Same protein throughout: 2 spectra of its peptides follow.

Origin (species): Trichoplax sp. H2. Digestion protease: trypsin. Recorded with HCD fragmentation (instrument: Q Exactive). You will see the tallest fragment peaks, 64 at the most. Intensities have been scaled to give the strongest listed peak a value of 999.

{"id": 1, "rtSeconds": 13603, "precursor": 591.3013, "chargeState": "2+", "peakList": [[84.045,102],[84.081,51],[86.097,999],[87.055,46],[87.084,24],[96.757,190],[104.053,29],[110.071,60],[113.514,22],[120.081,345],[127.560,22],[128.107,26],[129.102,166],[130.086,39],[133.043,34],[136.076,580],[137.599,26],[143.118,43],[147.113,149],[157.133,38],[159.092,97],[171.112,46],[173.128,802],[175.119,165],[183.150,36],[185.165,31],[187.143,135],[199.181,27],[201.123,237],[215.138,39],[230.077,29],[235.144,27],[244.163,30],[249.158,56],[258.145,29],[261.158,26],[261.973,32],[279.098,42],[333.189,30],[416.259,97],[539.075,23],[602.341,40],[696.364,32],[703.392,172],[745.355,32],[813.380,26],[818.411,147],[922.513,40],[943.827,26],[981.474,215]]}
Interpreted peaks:
84.045,Imm-Q-NH3
86.097,Imm-L/I
136.076,Imm-Y
159.092,Imm-W
173.128,a2
175.119,y1
201.123,b2
279.098,internal-YD
416.259,y3
602.341,y4
703.392,y5
818.411,y6
981.474,y7
Best candidate: SLYDTWLQR, high, 99%

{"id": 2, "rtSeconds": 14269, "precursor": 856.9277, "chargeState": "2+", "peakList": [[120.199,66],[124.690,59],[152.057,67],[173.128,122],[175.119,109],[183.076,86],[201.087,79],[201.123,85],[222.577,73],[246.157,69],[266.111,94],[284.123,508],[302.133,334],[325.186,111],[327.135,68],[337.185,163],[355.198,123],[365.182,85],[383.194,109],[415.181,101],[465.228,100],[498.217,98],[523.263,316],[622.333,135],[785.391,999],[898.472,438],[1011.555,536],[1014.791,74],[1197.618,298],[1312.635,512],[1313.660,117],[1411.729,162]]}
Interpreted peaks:
173.128,internal-TV-CO
175.119,y1
183.076,b2-H2O
201.087,b2
201.123,internal-TV
246.157,y2
284.123,b3-H2O
302.133,b3
383.194,b4-H2O
415.181,internal-DGEL
498.217,b5-H2O
523.263,y4
622.333,y5
785.391,y6
898.472,y7
1011.555,y8
1197.618,y10
1312.635,y11
1411.729,y12
Best candidate: EATVDGELIYVNYAR, high, 99%

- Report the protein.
  glutamate carboxypeptidase II (TRIADDRAFT_64334, B3SAI0, Trichoplax adhaerens).

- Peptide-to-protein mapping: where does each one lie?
  EATVDGELIYVNYAR (97-111), SLYDTWLQR (420-428).

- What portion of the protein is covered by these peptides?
  24 out of 670 residues (4%).